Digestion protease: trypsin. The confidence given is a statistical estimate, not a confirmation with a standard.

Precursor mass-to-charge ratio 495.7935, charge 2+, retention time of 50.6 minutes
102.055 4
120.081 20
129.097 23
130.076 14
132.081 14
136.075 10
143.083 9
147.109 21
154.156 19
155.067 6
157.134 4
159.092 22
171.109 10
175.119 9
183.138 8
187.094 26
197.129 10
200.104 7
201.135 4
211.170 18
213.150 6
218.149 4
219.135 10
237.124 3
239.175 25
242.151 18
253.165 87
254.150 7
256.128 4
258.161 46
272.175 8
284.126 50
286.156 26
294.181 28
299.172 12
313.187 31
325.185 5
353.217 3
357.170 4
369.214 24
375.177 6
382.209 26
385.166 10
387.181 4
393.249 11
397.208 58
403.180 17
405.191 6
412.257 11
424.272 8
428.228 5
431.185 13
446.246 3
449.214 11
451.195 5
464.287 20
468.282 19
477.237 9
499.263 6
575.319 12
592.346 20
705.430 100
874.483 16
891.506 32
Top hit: VWLQAVFK
Conf.: 0.99
Formula: C50H75N11O10; Calculated monoisotopic mass: 989.5698 Da; Error: +2.6 ppm; Explained intensity: 39%; Backbone bonds with an ion: 6 of 7; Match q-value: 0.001; Order taken from the database: F7-K8
Assigned peaks: imm. F at 120.081; imm. W at 159.092; a2 at 258.161; b2 at 286.156; y2 at 294.181; int QAV at 299.172; int LQA at 313.187; y6^2 at 353.217; y3 at 393.249; int LQAV at 412.257; int WLQ at 428.228; y4 at 464.287; int WLQA at 499.263; y5-NH3 at 575.319; y5 at 592.346; y6 at 705.430; y7-NH3 at 874.483; y7 at 891.506